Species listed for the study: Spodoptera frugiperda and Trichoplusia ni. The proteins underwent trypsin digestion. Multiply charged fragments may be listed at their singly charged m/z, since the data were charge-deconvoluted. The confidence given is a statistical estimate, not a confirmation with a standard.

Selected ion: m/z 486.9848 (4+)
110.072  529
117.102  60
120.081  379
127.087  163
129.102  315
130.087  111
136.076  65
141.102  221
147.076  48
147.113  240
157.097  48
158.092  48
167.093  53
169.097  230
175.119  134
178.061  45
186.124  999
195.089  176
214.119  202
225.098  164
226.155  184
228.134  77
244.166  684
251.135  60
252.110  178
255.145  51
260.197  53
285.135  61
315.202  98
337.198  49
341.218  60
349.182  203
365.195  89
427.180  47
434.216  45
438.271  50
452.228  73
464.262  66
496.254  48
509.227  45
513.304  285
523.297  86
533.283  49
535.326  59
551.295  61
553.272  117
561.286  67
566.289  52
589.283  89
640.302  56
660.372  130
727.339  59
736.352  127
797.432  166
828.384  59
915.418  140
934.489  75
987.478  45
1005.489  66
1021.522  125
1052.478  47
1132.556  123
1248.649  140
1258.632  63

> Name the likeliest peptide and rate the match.
GHGLVSPGSTHSTSSGFSSR [almost certain]

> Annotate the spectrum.
110.072 -> H immonium, 120.081 -> F immonium, 158.092 -> y1-NH3, 167.093 -> a2, 175.119 -> y1, 195.089 -> b2, 252.110 -> b3, 337.198 -> a4, 349.182 -> y3, 365.195 -> b4, 464.262 -> b5, 496.254 -> y4, 523.297 -> a6, 533.283 -> b6-H2O, 551.295 -> b6, 553.272 -> y5, 640.302 -> y6, 727.339 -> y7, 828.384 -> y8, 915.418 -> y9, 1052.478 -> y10

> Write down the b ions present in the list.
b2, b3, b4, b5 and b6.